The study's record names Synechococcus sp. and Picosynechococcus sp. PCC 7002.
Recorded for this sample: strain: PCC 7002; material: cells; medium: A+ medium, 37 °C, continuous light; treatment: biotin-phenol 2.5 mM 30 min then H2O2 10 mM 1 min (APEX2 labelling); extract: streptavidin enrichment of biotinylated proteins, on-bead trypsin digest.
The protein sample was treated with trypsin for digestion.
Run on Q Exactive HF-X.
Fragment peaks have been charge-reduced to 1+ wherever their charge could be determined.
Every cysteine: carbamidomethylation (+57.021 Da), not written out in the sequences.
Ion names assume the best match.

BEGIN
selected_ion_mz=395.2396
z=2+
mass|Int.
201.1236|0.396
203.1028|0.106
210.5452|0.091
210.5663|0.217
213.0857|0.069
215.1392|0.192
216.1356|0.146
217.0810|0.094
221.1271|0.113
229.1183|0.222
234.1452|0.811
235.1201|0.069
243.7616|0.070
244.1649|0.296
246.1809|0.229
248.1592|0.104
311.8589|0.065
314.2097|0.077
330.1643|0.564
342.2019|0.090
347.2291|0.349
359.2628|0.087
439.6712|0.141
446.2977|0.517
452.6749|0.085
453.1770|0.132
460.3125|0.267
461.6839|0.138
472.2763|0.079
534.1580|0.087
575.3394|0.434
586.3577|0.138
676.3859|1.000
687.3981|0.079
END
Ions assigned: y6 676.3859, y2 234.1452, b3 330.1643, y5 575.3394, int. LS 201.1236, y3 347.2291, y4 460.3125, int. DL 229.1183, b2 215.1392, y2-H2O 216.1356, int. TD 217.0810, int. DLL 342.2019, int. LLS 314.2097
Peptide matches:
  ITDLLSK (fairly confident)
Calculated mass: 788.4644 Da; Error: +0.4 ppm; Share of listed intensity explained: 61%; Cleavages seen: 5 of 6; Observed mass: 788.465 Da; Order not fixed by the main ion series: S6-K7